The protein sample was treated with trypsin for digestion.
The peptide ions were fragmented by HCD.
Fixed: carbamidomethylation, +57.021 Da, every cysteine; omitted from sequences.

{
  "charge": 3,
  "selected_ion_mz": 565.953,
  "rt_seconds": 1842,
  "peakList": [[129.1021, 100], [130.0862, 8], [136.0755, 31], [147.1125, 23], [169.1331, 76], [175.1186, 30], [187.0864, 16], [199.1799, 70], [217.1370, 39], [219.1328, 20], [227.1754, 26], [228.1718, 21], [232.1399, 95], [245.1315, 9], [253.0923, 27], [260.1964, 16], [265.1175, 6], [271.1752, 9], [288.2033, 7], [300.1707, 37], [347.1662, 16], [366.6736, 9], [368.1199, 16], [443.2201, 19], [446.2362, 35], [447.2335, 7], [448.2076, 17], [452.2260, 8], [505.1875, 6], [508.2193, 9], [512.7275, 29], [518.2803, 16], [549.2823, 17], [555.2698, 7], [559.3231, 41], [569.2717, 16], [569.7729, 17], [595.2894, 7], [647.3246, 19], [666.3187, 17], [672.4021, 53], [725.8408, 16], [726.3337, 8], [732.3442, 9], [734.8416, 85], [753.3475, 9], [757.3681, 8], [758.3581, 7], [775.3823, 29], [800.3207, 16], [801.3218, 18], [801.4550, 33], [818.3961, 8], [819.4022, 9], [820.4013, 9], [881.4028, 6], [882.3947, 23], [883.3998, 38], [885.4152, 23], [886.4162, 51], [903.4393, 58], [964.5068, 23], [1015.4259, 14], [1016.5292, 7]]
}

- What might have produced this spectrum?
    VKHDDHYELIVDGR (99%)

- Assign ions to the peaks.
  m/z 136.0755: imm Y
m/z 175.1186: y1
m/z 228.1718: b2
m/z 232.1399: y2
m/z 347.1662: y3
m/z 366.6736: b6++
m/z 368.1199: internal HDD
m/z 446.2362: y4
m/z 448.2076: b7++
m/z 512.7275: b8++
m/z 559.3231: y5
m/z 569.2717: b9++
m/z 569.7729: b9++ iso1
m/z 595.2894: b5
m/z 666.3187: y11++
m/z 672.4021: y6
m/z 725.8408: y12-H2O++
m/z 726.3337: y12-NH3++
m/z 732.3442: b6
m/z 734.8416: y12++
m/z 801.4550: y7
m/z 964.5068: y8

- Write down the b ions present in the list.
  b2, b5, b6, b7, b8 and b9.

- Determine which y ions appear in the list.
  y1, y2, y3, y4, y5, y6, y7, y8, y11 and y12.